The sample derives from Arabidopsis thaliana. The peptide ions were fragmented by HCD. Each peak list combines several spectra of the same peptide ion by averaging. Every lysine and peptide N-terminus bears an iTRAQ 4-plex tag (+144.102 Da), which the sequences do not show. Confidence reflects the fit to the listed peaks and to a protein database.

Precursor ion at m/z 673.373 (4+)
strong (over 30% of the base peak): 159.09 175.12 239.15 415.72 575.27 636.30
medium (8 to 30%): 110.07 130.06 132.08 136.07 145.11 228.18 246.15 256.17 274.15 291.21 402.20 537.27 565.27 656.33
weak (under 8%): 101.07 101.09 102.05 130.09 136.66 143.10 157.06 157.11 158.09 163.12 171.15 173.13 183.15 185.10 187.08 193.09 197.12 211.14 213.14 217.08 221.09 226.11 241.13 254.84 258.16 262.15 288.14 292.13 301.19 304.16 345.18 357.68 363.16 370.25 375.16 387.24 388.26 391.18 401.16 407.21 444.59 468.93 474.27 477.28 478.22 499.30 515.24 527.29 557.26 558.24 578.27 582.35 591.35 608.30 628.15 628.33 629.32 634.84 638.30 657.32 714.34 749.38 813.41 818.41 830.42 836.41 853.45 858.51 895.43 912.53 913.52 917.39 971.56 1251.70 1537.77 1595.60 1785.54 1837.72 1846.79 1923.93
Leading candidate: EAGYAISLSNKPLLDVRPSSER, probability 0.99
PTMs: only the fixed ones; Elemental formula: C112[13C]6H196N32[15N]2O37; Bonds covered: 13 of 21; Source protein: Rhodanese-like domain-containing protein 11, chloroplastic (STR11, Q0WWT7); Species: Arabidopsis thaliana; Residues the ladder does not order: L8-K11, P12-D15, V16-R17
Peaks accounted for: 175.12: y1 +R; 304.16: y2 +E; 478.22: y4 +SS; 575.27: y5 +P; 288.14: y5^2; 415.72: y7^2 +VR; 634.84: y11^2; 274.15: b1 +E; 345.18: b2 +A; 402.20: b3 +G; 565.27: b4 +Y; 636.30: b5 +A; 749.38: b6 +I; 836.41: b7 +S; 157.11: y1-18; 158.09: y1-17; 557.26: y5-18; 558.24: y5-17; 714.34: y6-17; 357.68: y6-17^2; 813.41: y7-17; 407.21: y7-17^2; 818.41: b7-18; 246.15: a1; 537.27: a4; 608.30: a5; 183.15: internal-PL-28; 193.09: internal-GY-28; 211.14: internal-PL; 217.08: internal-SE; 221.09: internal-GY; 228.18: internal-VR-28; 256.17: internal-VR; 292.13: internal-AGY; 363.16: internal-AGYA; 370.25: internal-KP; 387.24: internal-NK; 401.16: internal-PSSE; 474.27: internal-SNK; 102.05: immonium E; 136.07: immonium Y; 145.11: tag ion